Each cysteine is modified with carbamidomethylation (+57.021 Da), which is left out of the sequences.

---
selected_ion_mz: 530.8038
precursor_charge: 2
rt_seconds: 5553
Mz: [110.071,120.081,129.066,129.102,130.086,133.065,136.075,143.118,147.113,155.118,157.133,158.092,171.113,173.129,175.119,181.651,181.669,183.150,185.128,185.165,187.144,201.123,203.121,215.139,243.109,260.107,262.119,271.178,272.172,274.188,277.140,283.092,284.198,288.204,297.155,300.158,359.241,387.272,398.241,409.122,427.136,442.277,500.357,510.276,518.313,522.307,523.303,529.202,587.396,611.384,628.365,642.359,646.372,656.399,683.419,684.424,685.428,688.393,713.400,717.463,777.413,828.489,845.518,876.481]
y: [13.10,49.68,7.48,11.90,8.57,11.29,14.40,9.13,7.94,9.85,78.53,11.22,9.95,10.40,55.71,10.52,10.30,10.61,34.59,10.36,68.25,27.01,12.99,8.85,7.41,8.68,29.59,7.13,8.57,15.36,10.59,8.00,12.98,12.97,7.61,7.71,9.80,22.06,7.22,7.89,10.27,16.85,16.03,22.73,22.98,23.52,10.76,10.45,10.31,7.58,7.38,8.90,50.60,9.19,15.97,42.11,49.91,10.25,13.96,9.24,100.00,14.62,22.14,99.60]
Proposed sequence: AIVMQMLVR
Probability correct: 0.99
Modifications: none | Chemical formula: C46H85N13O11S2 | Error: -0.2 ppm | Intensity explained: 39% | Protein: Acetoacetate decarboxylase (Rv3519, O53564) | Location: 55-63 | Organism: Mycobacterium tuberculosis | Observed mass: 1059.593 Da
Fragment annotation: 175.119 -> y1, 274.188 -> y2, 387.272 -> y3, 518.313 -> y4, 646.372 -> y5, 777.413 -> y6, 876.481 -> y7, 185.128 -> b2, 284.198 -> b3, 158.092 -> y1-NH3, 157.133 -> a2
Probably mixed in: IVNAIPAVVAAEPGIR [z=3] - 288.204 -> y2, 398.241 -> b4, 442.277 -> y4, 642.359 -> y6, 713.400 -> y7

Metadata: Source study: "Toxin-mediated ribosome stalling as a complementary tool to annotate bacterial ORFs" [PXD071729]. The analysed material came from Mycobacterium tuberculosis H37Rv. The digest was prepared with trypsin. Instrument | Orbitrap Eclipse.